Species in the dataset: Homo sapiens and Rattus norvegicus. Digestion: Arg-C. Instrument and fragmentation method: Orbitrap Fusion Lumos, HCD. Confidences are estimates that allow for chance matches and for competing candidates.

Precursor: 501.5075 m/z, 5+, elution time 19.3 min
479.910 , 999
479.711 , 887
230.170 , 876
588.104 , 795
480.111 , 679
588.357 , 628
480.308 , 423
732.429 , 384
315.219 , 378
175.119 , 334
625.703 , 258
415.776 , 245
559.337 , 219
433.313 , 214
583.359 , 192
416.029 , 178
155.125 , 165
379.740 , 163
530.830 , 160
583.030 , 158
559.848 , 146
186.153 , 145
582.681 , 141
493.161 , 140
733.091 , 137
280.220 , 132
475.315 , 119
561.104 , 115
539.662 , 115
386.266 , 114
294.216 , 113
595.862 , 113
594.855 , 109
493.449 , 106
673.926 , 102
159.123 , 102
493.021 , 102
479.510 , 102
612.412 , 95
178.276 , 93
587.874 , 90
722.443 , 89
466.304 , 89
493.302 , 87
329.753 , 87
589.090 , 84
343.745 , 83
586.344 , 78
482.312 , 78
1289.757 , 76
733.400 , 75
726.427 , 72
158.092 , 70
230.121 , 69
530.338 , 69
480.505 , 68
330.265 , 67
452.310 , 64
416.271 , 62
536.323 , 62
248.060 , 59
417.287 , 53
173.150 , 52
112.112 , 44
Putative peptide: [TMT6plex]-K[TMT6plex]VSSAEGAAK[TMT6plex]EEPK[TMT6plex]R
Est. probability: 0.99
Formula: C98[13C]16H195N25[15N]4O32; Calculated monoisotopic mass: 2502.4941 Da; Precursor mass error: +2.8 ppm; Backbone bonds with an ion: 9 of 14; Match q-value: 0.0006; From protein: Non-histone chromosomal protein HMG-14 (HMGN1, P05114); Position in protein: 5-19; Organism: Homo sapiens; Residues the ladder does not order: V2-A5, A9-K10, P13-K14
Fragment matches: 230.170 [intact tag]; 315.219 [y3++]; 175.119 [y1+]; 625.703 [b12+++]; 559.337 [b7++]; 379.740 [y4++]; 530.830 [b6++]; 582.681 [b11+++]; 539.662 [b10+++]; 294.216 [b1++]; 594.855 [b8++]; 612.412 [y3-NH3+]; 722.443 [y9++]; 466.304 [b5++]; 586.344 [b8-NH3++]; 158.092 [y1-NH3+]